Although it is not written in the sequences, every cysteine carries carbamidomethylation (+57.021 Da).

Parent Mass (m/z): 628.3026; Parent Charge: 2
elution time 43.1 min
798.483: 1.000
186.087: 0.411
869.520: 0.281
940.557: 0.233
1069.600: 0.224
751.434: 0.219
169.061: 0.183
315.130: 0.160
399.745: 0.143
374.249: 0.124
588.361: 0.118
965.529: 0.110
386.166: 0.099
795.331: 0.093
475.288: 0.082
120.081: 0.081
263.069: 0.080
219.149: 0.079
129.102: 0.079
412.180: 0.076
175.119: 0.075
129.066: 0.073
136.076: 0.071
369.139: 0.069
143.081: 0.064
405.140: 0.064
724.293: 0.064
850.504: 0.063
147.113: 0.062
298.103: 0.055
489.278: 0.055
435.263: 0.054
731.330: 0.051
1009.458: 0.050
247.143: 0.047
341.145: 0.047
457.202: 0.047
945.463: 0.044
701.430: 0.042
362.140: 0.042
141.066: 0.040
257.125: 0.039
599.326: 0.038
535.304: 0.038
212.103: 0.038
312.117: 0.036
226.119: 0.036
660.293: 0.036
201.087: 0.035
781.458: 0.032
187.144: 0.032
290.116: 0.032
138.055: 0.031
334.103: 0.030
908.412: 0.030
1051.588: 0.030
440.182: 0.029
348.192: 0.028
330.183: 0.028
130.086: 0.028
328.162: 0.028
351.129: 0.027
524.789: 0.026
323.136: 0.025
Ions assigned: [(120.081, "imm(F)"), (175.119, "y1"), (219.149, "a2"), (247.143, "b2"), (330.183, "b3-H2O"), (348.192, "b3"), (660.293, "y6-CH4SO"), (724.293, "y6"), (731.330, "y7-CH4SO"), (795.331, "y7"), (908.412, "y8"), (945.463, "y9-CH4SO"), (1009.458, "y9")]
Best match: VFTLAGDM[+15.9949]ETR
Chance of being right: 80%
Close rivals: something unlisted, probability 20%

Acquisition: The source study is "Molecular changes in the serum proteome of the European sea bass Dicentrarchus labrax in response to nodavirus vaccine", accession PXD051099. Sample species: Dicentrarchus labrax. Experimental condition: material: blood serum. The digest was prepared with trypsin. The data come from Orbitrap Exploris 480.